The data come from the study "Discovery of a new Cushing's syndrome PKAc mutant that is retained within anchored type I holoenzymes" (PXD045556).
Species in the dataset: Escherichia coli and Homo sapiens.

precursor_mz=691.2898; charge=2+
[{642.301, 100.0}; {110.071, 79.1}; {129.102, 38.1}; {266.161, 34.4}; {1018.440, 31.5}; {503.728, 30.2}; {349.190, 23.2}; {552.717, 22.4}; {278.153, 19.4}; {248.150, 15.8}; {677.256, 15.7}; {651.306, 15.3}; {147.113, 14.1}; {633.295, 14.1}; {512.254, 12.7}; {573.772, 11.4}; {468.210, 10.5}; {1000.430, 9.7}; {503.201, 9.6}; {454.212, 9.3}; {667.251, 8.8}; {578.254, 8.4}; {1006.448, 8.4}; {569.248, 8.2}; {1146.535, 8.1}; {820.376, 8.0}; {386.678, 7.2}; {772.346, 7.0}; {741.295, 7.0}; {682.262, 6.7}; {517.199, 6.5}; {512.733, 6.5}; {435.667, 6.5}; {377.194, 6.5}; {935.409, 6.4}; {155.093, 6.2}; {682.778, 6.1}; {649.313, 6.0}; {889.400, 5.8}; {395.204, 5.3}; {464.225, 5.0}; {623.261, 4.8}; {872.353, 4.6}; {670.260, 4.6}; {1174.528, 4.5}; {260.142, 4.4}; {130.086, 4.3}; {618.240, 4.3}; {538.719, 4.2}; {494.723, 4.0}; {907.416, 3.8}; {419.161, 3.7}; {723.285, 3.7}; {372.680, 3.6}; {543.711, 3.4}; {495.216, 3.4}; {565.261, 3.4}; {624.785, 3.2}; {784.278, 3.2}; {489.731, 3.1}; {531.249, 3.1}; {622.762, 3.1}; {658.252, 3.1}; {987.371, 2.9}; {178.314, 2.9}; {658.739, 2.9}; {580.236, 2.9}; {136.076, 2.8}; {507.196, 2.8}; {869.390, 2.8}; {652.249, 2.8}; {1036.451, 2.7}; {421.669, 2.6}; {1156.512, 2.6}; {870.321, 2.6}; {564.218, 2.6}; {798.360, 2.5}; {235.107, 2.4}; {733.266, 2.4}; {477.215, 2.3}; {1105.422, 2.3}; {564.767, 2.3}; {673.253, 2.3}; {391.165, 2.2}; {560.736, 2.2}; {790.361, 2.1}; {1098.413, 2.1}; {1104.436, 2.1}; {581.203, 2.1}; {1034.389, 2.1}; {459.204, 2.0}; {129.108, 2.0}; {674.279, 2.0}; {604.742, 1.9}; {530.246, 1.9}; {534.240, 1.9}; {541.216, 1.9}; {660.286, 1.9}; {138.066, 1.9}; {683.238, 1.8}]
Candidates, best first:
1. HKES(ph)GNHYAMK - confident, 99%
PTMs: phosphorylation on S4
Molecular formula: C55H85N18O20PS
Theoretical neutral mass: 1380.5646 Da
Bond coverage: 9 of 10
Precursor neutral mass: 1380.565 Da
Identified fragments: Imm-H (110.071); y1-H2O (129.102); y1-NH3 (130.086); Imm-Y (136.076); y1 (147.113); int. YA (235.107); b2-H2O (248.150); y2-H2O (260.142); b2 (266.161); y2 (278.153); y3 (349.190); b3-H2O (377.194); b7-H3PO4^2 (386.678); b3 (395.204); b7^2 (435.667); b4-H3PO4 (464.225); b8-H3PO4^2 (468.210); int. HYAM (503.201); b9-H3PO4^2 (503.728); y4 (512.254); b8^2 (517.199); b9-H2O^2 (543.711); b9^2 (552.717); b10-H3PO4^2 (569.248); y10-H3PO4^2 (573.772); b10^2 (618.240); y10^2 (622.762); p-H3PO4^2 (642.301); y5 (649.313); p-NH3^2 (682.778); b6 (733.266); b7-H3PO4 (772.346); y7 (820.376); b7 (870.321); y8-H3PO4 (889.400); b8-H3PO4 (935.409); y8 (987.371); b9-H3PO4 (1006.448); y9-H3PO4 (1018.440); y9-H2O (1098.413); b9 (1104.436); b9 M+1 (1105.422); y10-H3PO4 (1146.535)